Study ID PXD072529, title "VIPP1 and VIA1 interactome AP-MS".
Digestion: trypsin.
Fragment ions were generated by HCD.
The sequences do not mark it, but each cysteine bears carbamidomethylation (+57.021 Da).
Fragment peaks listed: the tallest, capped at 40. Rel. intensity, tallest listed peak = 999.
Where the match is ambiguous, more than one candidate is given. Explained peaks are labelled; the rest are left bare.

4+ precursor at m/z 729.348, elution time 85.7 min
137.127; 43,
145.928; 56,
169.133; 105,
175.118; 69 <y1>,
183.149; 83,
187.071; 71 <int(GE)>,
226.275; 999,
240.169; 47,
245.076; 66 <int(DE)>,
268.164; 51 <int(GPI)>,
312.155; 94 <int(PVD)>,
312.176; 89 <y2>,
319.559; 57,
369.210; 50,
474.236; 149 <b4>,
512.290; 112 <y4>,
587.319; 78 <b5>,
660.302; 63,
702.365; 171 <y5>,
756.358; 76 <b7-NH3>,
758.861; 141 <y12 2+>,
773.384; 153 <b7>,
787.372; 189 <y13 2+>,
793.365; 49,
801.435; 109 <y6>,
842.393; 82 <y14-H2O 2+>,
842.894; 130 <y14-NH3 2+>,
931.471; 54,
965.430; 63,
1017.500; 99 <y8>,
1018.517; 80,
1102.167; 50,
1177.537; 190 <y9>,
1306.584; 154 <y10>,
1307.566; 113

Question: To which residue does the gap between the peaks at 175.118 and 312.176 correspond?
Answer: The step is 137.058; histidine (H) has residue mass 137.059 and matches it.

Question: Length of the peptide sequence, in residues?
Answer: 25 residues.

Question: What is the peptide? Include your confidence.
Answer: IM(+15.99)NVIGEPVDEQGPIECSEVW(+3.99)SIHR [very likely, 90%]

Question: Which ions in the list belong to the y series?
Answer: y1, y2, y4, y5, y6, y8, y9, y10, y12 and y13.